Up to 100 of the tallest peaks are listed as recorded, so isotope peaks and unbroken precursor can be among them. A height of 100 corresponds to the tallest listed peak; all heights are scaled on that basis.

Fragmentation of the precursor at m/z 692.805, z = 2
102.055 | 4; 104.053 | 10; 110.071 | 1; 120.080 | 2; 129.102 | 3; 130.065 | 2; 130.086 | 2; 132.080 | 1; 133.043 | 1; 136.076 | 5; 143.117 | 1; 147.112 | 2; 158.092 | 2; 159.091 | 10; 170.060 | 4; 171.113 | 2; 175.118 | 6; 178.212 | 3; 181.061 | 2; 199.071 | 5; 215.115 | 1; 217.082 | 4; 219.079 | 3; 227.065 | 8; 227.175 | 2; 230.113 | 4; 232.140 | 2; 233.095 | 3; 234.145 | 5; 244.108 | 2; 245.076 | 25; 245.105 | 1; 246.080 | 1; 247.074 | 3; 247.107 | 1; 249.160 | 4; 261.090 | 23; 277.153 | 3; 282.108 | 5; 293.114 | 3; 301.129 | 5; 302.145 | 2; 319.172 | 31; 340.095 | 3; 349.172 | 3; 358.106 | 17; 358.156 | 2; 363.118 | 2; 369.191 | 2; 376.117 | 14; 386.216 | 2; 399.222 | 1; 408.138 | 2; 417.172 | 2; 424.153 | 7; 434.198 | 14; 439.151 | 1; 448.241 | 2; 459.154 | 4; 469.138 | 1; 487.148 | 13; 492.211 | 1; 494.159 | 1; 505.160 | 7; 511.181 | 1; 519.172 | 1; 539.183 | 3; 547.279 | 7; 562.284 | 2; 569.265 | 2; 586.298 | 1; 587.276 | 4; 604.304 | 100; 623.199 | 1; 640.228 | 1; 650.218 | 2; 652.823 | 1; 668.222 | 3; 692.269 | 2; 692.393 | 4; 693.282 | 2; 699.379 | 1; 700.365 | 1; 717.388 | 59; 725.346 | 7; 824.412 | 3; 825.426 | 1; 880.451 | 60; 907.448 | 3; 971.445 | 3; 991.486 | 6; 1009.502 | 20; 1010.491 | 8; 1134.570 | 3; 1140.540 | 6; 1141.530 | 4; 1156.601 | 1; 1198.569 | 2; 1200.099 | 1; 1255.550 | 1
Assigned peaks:
102.055	a1
104.053	immonium M
136.076	immonium Y
143.117	int IG-CO
158.092	y1-NH3
171.113	int IG
175.118	y1
215.115	y2-NH3
217.082	a2
219.079	int DM-CO
227.065	b2-H2O
232.140	y2
233.095	int ME-CO
245.076	b2
246.080	b2 13C
247.074	int DM
249.160	int YI-CO
261.090	int ME
277.153	int YI
293.114	int EY
302.145	y3-NH3
319.172	y3
358.106	b3-H2O
376.117	b3
399.222	int IGLD
417.172	y4-NH3
424.153	int MEY
434.198	y4
487.148	b4-H2O
505.160	b4
539.183	int DMEY
547.279	y5
586.298	y6-H2O
587.276	y6-NH3
604.304	y6
640.228	a5
650.218	b5-H2O
668.222	b5
699.379	y7-H2O
700.365	y7-NH3
717.388	y7
880.451	y8
991.486	y9-H2O
1009.502	y9
1140.540	y10
1255.550	y11
Interpretation: EDMEYIGLDSGR
Posterior probability: 99%
Chemical formula: C57H89N15O23S; Calculated mass: 1383.5976 Da; Bonds covered: 11 of 11; Order taken from the database: none

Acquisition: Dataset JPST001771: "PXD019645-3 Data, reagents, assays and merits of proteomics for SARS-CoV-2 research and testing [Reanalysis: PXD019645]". Enzymatic digestion was performed using trypsin. Acquisition instrument: Orbitrap Fusion Lumos.